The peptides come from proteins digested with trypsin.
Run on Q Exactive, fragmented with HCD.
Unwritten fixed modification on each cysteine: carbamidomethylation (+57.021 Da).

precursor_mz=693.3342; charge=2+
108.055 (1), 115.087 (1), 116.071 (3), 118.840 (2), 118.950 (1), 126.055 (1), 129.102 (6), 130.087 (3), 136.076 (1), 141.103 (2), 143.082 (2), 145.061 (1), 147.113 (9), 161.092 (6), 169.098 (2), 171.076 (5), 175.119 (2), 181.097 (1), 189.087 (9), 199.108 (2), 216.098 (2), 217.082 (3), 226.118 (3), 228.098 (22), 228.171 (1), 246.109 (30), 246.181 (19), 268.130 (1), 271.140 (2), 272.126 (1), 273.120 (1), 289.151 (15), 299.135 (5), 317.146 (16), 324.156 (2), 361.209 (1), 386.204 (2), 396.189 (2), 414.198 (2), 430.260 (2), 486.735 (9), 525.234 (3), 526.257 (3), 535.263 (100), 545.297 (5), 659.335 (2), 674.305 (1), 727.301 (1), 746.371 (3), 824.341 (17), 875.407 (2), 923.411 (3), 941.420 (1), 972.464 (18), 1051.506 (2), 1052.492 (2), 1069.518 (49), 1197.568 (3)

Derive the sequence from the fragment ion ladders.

The precursor, m/z 693.3342 with charge state 2+, has neutral mass 1384.654 Da.

We read the y series from the C-terminus, starting from water plus a proton (19.018):
y1 147.113: +128.095 = K
y2 246.181: +99.068 = V
y3 361.209: +115.028 = D
y5 545.297: +184.088 = a gap consistent with P + S
y6 659.335: +114.038 = N
y7 746.371: +87.036 = S
y8 875.407: +129.036 = E
y9 972.464: +97.057 = P
y10 1069.518: +97.054 = P
y? 1197.568: +128.050 = a gap consistent with Q, or A + G
Step from the final y ion to the whole peptide (MH+): 188.09 = a gap consistent with S + T

b ladder (N-terminus first), start = proton (1.007):
b2 189.087: +188.080 = a gap consistent with G + M, or S + T
b3 246.109: +57.022 = G
b4 317.146: +71.037 = A
b5 414.198: +97.052 = P

Partial sequence: <188.080>GAPPESN<184.088>DVK.

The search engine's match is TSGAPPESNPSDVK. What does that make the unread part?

188.080 Da is TS, whose residues add up to 188.080.
184.088 Da is PS, whose residues add up to 184.085.
Total: 1384.647 Da calculated, 1384.654 Da from the precursor.

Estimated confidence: 99%
Fragment matches: y10 2+ at 535.263; y10 at 1069.518; b3 at 246.109; b3-H2O at 228.098; y2 at 246.181; y9 at 972.464; b9-NH3 at 824.341; b4 at 317.146; a4 at 289.151; y1 at 147.113; b2 at 189.087; y9 2+ at 486.735; y1-H2O at 129.102; a2 at 161.092; y5 at 545.297; b4-H2O at 299.135; b2-H2O at 171.076; int. ES at 217.082; y12 at 1197.568; int. PPESN at 525.234; y10-H2O 2+ at 526.257; y7 at 746.371; int. GAP at 226.118; y1-NH3 at 130.087; y10-H2O at 1051.506; int. SGA at 216.098; b5-H2O at 396.189; y8 at 875.407; a5 at 386.204; int. PPE at 324.156; y6 at 659.335; b5 at 414.198; y10-NH3 at 1052.492; int. AP-CO at 141.103; int. AP at 169.098; int. SG at 145.061; y2-H2O at 228.171; y3 at 361.209